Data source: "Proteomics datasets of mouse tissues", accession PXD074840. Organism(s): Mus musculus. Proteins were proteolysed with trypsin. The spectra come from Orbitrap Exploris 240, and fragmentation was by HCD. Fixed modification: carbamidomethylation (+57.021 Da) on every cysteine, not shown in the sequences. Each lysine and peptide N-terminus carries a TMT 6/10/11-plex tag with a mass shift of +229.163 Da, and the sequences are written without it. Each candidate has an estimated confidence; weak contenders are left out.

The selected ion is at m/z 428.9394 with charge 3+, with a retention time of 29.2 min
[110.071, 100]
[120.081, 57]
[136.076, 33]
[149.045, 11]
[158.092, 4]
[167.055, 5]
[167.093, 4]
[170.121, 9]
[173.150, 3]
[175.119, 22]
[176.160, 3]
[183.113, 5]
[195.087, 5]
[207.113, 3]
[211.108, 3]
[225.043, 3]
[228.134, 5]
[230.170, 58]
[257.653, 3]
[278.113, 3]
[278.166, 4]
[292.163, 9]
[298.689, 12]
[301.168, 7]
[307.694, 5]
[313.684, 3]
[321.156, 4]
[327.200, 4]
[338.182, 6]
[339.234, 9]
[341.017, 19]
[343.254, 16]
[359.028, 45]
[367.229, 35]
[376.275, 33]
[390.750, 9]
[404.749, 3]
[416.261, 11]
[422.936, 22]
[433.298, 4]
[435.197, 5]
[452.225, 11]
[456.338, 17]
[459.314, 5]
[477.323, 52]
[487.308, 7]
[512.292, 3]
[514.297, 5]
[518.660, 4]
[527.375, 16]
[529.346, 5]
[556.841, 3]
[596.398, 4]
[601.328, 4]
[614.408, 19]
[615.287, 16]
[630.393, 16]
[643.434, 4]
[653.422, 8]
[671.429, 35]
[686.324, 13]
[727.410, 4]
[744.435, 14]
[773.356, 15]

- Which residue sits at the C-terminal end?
  K (lysine).

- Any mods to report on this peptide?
  No.

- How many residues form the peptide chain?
  The peptide has 8 residues.

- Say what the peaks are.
  110.071: immonium H, 230.170: intact tag, 298.689: y3-H2O++, 307.694: y3++, 327.200: y4-H2O++, 343.254: b1, 376.275: y1, 404.749: b6++, 422.936: precursor-H2O+++, 456.338: b2, 459.314: y2-H2O, 477.323: y2, 527.375: b3, 596.398: b4-H2O, 614.408: b4, 643.434: a5, 653.422: b5-H2O, 671.429: b5

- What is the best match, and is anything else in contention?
  LIASGHTK, probability 99%
Likely also present: HFSAYNYR (3+, m/z 429.55): 175.119: y1, 338.182: y2, 452.225: y3, 514.297: b2, 601.328: b3, 615.287: y4, 686.324: y5, 773.356: y6